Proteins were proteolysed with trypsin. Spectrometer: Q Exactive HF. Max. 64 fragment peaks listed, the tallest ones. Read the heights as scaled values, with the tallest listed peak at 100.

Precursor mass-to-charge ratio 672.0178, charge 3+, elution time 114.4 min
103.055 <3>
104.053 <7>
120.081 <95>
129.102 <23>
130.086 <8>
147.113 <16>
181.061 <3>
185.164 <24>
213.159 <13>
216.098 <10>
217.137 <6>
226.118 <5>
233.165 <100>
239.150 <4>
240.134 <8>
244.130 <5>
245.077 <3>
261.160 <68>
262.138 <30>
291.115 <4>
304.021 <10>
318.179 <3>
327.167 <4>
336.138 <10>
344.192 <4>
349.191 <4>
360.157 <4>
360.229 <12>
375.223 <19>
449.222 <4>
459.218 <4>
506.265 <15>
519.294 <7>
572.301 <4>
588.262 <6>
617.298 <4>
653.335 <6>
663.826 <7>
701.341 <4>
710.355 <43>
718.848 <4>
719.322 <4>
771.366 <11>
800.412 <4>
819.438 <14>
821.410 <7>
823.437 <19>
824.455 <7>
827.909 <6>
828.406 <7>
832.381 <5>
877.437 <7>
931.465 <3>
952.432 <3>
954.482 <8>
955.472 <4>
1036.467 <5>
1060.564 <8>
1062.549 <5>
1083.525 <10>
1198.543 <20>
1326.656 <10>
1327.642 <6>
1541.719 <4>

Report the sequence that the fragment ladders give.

Since the precursor at m/z 672.0178 has charge 3+, its neutral mass is 2013.032 Da.

In the y series, reading runs from the C-terminus and begins at water plus a proton (19.018):
y1 147.113: +128.095 = K
y2 262.138: +115.025 = D
y3 375.223: +113.085 = L/I
y4 506.265: +131.042 = M
y5 653.335: +147.070 = F
y6 710.355: +57.020 = G
y7 823.437: +113.082 = L/I
y8 954.482: +131.045 = M
y9 1083.525: +129.043 = E
y10 1198.543: +115.018 = D
y11 1326.656: +128.113 = K
From the final y ion to the full peptide (MH+): 687.38 = a gap of unknown composition

b series, read from the N-terminus, starting from a proton (1.007):
b2 261.160: +260.153 = possibly F + L/I
b3 360.229: +99.069 = V
b(n) 1060.564: +700.335 = a gap of unknown composition

Joining the ladders at b 360.229 and y 1326.656: 328.16 = a gap of unknown composition

From these steps alone: (260.153 Da)V(328.16 Da)KDEMLGFMLDK. Mass does not tell L from I, so L stands for either.

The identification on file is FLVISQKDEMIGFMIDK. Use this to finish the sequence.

260.153 = FL (calculated 260.152)
328.16 = ISQ (calculated 328.175)
The whole peptide comes to 2013.032 Da, against 2013.032 measured.

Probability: 99%
Peak identities: [(147.11, "y1"), (262.14, "y2"), (375.22, "y3"), (506.27, "y4"), (653.34, "y5"), (327.17, "y5 2+"), (710.36, "y6"), (823.44, "y7"), (954.48, "y8"), (1083.53, "y9"), (1198.54, "y10"), (1326.66, "y11"), (663.83, "y11 2+"), (1541.72, "y13"), (771.37, "y13 2+"), (827.91, "y14 2+"), (877.44, "y15 2+"), (261.16, "b2"), (360.23, "b3"), (1060.56, "b9"), (129.10, "y1-H2O"), (130.09, "y1-NH3"), (244.13, "y2-H2O"), (718.85, "y12-H2O 2+"), (233.17, "a2"), (185.16, "internal LV-CO"), (213.16, "internal LV"), (216.10, "internal SQ"), (245.08, "internal DE"), (318.18, "internal IGF"), (336.14, "internal GFM"), (344.19, "internal SQK"), (360.16, "internal MID"), (449.22, "internal MIGF"), (459.22, "internal SQKD"), (104.05, "imm(M)"), (120.08, "imm(F)"), (828.41, "y14 2+ isotope")]